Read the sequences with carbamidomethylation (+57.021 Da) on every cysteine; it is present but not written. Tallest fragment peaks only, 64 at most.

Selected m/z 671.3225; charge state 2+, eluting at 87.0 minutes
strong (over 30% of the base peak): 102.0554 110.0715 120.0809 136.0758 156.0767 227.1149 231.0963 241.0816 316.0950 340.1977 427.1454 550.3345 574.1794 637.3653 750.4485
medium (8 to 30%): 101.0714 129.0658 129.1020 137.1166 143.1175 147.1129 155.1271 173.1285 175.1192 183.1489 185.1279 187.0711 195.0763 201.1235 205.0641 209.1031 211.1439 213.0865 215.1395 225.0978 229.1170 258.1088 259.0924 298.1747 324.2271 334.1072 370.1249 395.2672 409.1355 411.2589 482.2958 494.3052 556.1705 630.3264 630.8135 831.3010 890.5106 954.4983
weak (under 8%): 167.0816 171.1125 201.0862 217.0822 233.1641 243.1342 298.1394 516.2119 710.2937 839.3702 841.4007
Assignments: 156.0767 y1 | 227.1149 y2 | 340.1977 y3 | 550.3345 y5 | 637.3653 y6 | 750.4485 y7 | 954.4983 y9 | 259.0924 b2 | 209.1031 y2-H2O | 890.5106 y9-CH4SO | 241.0816 b2-H2O | 370.1249 b3-H2O | 427.1454 b4-H2O | 574.1794 b5-H2O | 102.0554 a1 | 231.0963 a2 | 173.1285 internal LS-CO | 183.1489 internal PI-CO | 185.1279 internal LA | 187.0711 internal EG | 201.1235 internal LS | 205.0641 internal GM(ox) | 211.1439 internal PI | 298.1747 internal LSP | 316.0950 internal EGM(ox)-H2O | 324.2271 internal PIL | 334.1072 internal EGM(ox) | 395.2672 internal PILA | 411.2589 internal LSPI | 110.0715 imm H
Call: EEEGM(ox)LSPILAH 0.99
Molecular formula: C57H92N14O21S; Theoretical neutral mass: 1340.6282 Da; Precursor mass error: +1.7 ppm; Intensity explained: 67%; Bonds covered: 8 of 11; From protein: AP-1 complex subunit mu-1 (AP1M1, Q9BXS5); Location: 41-52; Species: Homo sapiens; Neutral mass: 1340.630 Da

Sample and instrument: The sample was prepared from Homo sapiens. The sample: material: formalin-fixed paraffin-embedded tumor tissue; clinical group: diffuse large B-cell lymphoma; mixed: patient tumor and super-SILAC cell line standard; extract: tryptic peptides, strong anion exchange fractionation. These are HCD spectra.